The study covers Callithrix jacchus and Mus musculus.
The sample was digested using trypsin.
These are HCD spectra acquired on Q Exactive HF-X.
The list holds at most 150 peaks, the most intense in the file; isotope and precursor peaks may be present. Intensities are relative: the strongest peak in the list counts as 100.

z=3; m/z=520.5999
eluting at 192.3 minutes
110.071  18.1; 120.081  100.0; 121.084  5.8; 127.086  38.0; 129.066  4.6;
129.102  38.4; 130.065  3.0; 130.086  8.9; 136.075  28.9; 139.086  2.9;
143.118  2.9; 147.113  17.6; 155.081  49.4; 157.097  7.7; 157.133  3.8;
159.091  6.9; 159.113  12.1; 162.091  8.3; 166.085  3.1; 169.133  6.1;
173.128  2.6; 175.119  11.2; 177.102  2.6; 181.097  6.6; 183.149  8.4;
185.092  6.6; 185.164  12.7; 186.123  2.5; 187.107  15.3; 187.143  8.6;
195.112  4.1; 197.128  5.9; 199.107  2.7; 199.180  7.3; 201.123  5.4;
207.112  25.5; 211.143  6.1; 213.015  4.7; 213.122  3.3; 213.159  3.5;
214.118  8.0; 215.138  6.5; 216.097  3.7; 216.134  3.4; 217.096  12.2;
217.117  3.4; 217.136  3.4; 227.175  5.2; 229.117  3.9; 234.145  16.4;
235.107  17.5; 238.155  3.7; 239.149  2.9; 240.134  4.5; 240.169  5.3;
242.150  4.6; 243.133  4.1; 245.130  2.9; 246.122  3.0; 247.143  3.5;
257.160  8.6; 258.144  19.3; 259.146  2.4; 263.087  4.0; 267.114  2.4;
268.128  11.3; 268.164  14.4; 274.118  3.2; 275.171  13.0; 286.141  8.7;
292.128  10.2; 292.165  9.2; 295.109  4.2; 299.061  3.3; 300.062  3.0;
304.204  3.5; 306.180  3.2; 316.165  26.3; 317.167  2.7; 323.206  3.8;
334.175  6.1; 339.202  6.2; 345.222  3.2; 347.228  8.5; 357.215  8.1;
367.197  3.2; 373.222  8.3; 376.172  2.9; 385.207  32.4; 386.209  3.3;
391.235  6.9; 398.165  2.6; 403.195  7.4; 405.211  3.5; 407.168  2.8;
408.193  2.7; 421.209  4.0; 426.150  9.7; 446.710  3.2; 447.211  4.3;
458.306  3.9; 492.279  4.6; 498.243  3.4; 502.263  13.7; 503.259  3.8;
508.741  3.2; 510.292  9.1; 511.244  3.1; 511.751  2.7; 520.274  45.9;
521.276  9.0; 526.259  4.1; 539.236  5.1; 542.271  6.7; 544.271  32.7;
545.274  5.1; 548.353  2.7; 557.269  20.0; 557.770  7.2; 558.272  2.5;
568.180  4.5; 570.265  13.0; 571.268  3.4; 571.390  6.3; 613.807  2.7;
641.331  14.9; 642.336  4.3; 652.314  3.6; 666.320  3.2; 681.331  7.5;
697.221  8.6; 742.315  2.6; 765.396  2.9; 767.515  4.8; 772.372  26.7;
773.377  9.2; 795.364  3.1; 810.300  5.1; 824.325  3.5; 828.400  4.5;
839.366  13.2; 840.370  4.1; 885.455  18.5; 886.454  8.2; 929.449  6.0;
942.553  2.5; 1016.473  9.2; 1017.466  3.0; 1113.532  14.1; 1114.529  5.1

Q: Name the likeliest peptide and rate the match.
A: FSVLPSTFHPGDQK (prob. 0.99)

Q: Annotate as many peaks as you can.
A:
H immonium: 110.071
F immonium: 120.081
F immonium iso1: 121.084
y1-H2O: 129.102
y1-NH3: 130.086
y1: 147.113
a2: 207.112
b2-H2O: 217.096
b2: 235.107
y2-H2O: 257.160
y2-NH3: 258.144
y2-NH3 iso1: 259.146
PST-H2O internal: 268.128
y2: 275.171
PST internal: 286.141
a3: 306.180
b3-H2O: 316.165
b3-H2O iso1: 317.167
b3: 334.175
PGDQ internal: 398.165
HPGD internal: 407.168
y9++: 508.741
y5-H2O: 526.259
y5: 544.271
y5 iso1: 545.274
y10++: 557.269
y10++ iso1: 557.770
y10++ iso2: 558.272
PSTFH internal: 570.265
PSTFH internal iso1: 571.268
y11++: 613.807
y6: 681.331
y7: 828.400
y8: 929.449
y9: 1016.473
y10: 1113.532
y10 iso1: 1114.529

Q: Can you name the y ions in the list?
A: y1, y2, y5, y6, y7, y8, y9, y10 and y11.

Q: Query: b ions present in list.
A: b2 and b3.

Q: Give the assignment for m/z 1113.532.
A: The annotation at m/z 1113.532 is y10, which stands for the last 10 residues (PSTFHPGDQK), charge 1+.